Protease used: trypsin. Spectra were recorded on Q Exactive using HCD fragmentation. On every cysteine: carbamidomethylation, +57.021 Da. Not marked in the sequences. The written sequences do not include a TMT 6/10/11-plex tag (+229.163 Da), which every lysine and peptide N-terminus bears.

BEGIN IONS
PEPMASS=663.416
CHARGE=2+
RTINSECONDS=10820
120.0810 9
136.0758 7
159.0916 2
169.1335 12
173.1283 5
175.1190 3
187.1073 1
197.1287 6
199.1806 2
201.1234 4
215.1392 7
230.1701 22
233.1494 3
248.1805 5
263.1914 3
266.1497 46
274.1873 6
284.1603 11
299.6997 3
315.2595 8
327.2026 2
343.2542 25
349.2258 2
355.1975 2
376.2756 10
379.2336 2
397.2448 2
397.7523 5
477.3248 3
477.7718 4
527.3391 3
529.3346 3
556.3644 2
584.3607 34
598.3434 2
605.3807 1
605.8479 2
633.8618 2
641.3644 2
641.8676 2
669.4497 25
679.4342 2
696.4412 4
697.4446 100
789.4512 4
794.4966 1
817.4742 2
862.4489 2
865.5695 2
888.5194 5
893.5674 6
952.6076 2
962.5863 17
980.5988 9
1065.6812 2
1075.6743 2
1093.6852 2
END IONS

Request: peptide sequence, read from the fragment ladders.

The precursor has m/z 663.416 and charge 2+, which gives a neutral mass of 1324.817 Da.

Start at 1.007 (a proton) and follow the b series from the N-terminus:
b1 343.2542: +342.2469 = L/I with the terminal +229.16
b3 527.3391: +184.0849 = a gap, perhaps P + S
b4 584.3607: +57.0216 = G
b5 697.4446: +113.0839 = L/I
b6 794.4966: +97.0520 = P
b7 893.5674: +99.0708 = V
b8 980.5988: +87.0314 = S
b9 1093.6852: +113.0864 = L/I
Gap from the last b ion to MH+ - H2O: 214.13 = a gap, perhaps L/I + T

Reading, N- to C-terminus: L[gap 184.0849]GLPVSL[gap 214.13] (unresolved stretches are given as masses). Leu and Ile weigh the same, so both are written L.

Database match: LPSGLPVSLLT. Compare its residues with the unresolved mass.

Gap 184.0849 -> PS (184.085)
Gap 214.13 -> LT (214.132)
The peptide's calculated mass is 1324.817 Da.

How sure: 99%
Fragment annotation:
697.4446  b5
266.1497  internal PVS-H2O
584.3607  b4
669.4497  a5
343.2542  b1
230.1701  cleaved tag
962.5863  b8-H2O
169.1335  internal PV-CO
284.1603  internal PVS
980.5988  b8
315.2595  a1
215.1392  y2-H2O
197.1287  internal PV
893.5674  b7
173.1283  internal SL-CO
201.1234  internal SL
233.1494  y2
527.3391  b3
865.5695  a7
679.4342  b5-H2O
952.6076  a8
1075.6743  b9-H2O
556.3644  a4
1065.6812  a9
355.1975  internal PSGL
1093.6852  b9
397.2448  internal LPVS
187.1073  internal VS
794.4966  b6